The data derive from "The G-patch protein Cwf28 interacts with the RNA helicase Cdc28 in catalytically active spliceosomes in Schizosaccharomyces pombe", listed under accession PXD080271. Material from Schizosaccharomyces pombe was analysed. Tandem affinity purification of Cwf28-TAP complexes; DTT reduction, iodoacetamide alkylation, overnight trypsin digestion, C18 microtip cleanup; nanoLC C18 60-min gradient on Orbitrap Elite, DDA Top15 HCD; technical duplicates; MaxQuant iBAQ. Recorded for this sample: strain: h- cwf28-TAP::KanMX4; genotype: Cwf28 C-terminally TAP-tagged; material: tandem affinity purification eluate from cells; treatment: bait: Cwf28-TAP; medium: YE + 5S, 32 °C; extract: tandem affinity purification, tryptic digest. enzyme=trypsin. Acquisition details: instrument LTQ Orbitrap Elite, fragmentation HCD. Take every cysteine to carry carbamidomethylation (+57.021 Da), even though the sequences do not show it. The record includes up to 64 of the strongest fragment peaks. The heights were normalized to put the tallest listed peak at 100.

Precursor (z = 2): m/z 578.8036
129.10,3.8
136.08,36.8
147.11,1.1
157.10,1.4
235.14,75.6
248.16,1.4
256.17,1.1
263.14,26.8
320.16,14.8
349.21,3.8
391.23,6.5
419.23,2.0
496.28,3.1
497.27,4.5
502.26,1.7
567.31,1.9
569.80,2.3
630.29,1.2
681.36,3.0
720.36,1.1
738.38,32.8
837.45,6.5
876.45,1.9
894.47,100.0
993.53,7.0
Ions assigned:
129.10,y1-H2O
136.08,immonium Y
147.11,y1
157.10,internal VG
235.14,a2
248.16,y2
256.17,internal VGV
263.14,b2
320.16,b3
349.21,y3
391.23,a4
419.23,b4
496.28,y4
497.27,y10++
567.31,y5
569.80,prec-H2O++
681.36,y6
738.38,y7
837.45,y8
876.45,y9-H2O
894.47,y9
993.53,y10
Candidate sequences:
  YVGVGNAFTTK (prob. 99%)
Mods: none | Chemical formula: C53H81N13O16 | Precursor error: +0.2 ppm | Intensity explained: 99% | Backbone bonds with an ion: 10 of 10 | Source protein: Uncharacterized protein C211.05 (SPBC211.05, Q9P7R6) | Protein positions: 18-28 | Species: Schizosaccharomyces pombe | Observed mass: 1155.593 Da | Order not fixed by the main ion series: none